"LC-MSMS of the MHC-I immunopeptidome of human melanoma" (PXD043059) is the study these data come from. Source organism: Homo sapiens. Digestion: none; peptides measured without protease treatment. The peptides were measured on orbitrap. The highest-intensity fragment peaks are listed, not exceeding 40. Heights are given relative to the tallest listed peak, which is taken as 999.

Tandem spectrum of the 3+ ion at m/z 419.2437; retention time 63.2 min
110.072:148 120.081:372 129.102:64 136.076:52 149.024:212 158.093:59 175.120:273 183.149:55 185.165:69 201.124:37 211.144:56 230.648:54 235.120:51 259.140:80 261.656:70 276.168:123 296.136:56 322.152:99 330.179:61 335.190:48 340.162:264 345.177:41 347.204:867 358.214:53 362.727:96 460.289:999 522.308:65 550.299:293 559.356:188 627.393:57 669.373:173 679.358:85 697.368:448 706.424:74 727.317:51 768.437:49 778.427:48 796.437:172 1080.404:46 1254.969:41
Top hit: TTHPLFVIATR (99%)
Monoisotopic mass: 1254.7085 Da; Error: +0.6 ppm; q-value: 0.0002; Source protein: 5,6-dihydroxyindole-2-carboxylic acid oxidase (TYRP1, P17643); Position in protein: 154-164; Protein's organism: Homo sapiens; Observed mass: 1254.709 Da; Residues whose order the peaks leave open: T1-H3, P4-L5
Peak labels: 110.072 imm H, 120.081 imm F, 158.093 y1-NH3, 175.120 y1, 183.149 PL-CO internal, 211.144 PL internal, 230.648 y4 2+, 235.120 HP internal, 259.140 y2-NH3, 276.168 y2, 322.152 b3-H2O, 330.179 y3-NH3, 340.162 b3, 347.204 y3, 358.214 PLF internal, 460.289 y4, 522.308 a5, 550.299 b5, 559.356 y5, 669.373 a6, 679.358 b6-H2O, 697.368 b6, 706.424 y6, 768.437 a7, 778.427 b7-H2O, 796.437 b7